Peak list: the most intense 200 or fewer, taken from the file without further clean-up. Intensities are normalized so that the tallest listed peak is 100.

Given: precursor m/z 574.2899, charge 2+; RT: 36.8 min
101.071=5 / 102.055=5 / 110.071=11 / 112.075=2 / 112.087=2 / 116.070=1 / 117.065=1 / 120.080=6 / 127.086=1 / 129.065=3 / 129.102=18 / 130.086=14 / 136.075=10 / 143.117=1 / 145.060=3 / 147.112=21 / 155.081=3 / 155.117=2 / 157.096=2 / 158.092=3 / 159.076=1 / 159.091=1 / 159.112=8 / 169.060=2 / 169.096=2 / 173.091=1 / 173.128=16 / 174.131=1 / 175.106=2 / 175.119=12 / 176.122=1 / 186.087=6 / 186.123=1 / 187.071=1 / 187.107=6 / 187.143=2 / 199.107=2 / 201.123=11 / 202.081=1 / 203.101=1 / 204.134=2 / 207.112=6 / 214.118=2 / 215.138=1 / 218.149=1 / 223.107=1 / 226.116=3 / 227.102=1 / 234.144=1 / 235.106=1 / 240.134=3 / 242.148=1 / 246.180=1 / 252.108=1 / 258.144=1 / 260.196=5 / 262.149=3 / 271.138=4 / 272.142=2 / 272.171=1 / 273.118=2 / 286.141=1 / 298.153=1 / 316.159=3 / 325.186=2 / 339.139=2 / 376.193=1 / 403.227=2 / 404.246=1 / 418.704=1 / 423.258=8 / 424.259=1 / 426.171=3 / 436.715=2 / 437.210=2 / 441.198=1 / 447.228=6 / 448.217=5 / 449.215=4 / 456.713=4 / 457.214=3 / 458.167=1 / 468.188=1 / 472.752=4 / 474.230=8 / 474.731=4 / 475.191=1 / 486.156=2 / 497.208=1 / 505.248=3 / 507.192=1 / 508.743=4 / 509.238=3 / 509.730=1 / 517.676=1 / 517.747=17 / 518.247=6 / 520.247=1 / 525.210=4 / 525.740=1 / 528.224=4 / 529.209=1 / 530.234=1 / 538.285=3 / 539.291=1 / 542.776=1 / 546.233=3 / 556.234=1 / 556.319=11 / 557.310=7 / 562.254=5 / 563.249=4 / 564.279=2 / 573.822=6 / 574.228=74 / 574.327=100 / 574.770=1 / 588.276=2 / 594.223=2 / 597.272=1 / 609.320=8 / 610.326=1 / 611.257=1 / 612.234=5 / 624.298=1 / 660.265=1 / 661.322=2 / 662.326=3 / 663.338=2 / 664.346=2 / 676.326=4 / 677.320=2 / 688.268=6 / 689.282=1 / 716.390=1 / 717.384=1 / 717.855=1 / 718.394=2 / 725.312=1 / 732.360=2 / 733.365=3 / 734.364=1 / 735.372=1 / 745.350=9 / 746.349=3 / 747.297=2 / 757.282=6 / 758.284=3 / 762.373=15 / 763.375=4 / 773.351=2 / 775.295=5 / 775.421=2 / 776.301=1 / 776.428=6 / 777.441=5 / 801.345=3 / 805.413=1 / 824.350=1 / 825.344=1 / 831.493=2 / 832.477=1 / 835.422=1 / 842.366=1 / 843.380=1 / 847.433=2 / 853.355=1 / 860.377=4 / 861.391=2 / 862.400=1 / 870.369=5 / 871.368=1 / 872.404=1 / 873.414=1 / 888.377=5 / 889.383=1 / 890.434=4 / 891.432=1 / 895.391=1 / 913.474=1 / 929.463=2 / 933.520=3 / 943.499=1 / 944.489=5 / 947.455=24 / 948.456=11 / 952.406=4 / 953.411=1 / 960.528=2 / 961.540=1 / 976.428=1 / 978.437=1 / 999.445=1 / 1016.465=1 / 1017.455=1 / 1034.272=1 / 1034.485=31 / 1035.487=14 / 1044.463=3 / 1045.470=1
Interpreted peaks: 101.071 imm Q, 110.071 imm H, 117.065 int SG-CO, 129.102 y1-H2O+, 130.086 y1-NH3+, 136.075 imm Y, 145.060 int SG, 147.112 y1+, 158.092 int GQ-CO, 159.076 int AD-CO, 173.128 a2+, 174.131 a2+ isotope, 186.087 int GQ, 187.071 int AD, 201.123 b2+, 240.134 b3-H2O+, 258.144 b3+, 260.196 y2+, 273.118 int SGQ, 339.139 int GQH(ox), 423.258 y3+, 424.259 y3+ isotope, 426.171 int SGQH(ox), 436.715 y7-H2O++, 437.210 y7-NH3++, 474.230 y8++, 474.731 y8++ isotope, 508.743 y9-H2O++, 509.238 y9-NH3++, 517.747 y9++, 518.247 y9++ isotope, 538.285 y4+, 539.291 y4+ isotope, 609.320 y5+, 610.326 y5+ isotope, 725.312 b7+, 745.350 y6-NH3+, 746.349 y6-NH3+ isotope, 762.373 y6+, 763.375 y6+ isotope, 870.369 b8-H2O+, 871.368 b8-H2O+ isotope, 873.414 y7-NH3+, 888.377 b8+, 889.383 b8+ isotope, 890.434 y7+, 891.432 y7+ isotope, 947.455 y8+, 948.456 y8+ isotope, 1016.465 y9-H2O+, 1017.455 y9-NH3+, 1034.485 y9+, 1035.487 y9+ isotope
Candidate: ISGQH(ox)ADYIK [90%]
Elemental formula: C50H78N14O17
Matched intensity: 40%
Cleavages seen: 9 of 9
Protein match: Cytochrome c4 (VC_0112, Q9KVM9)
Residues: 172-181
Protein's organism: Vibrio cholerae
Order taken from the database: none

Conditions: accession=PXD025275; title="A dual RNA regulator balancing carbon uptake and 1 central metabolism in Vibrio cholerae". The sample was sourced from Vibrio cholerae O1 biovar El Tor str. N16961. Sample conditions: material: cell lysate immunoprecipitate; genotype: wild type with SPA-tagged vcdP over-expression plasmid; treatment: anti-FLAG pull-down; medium: LB; time: mid-log phase. Enzyme used for proteolysis: trypsin. Mass spectrometer: Q Exactive Plus. Fragmentation method: HCD.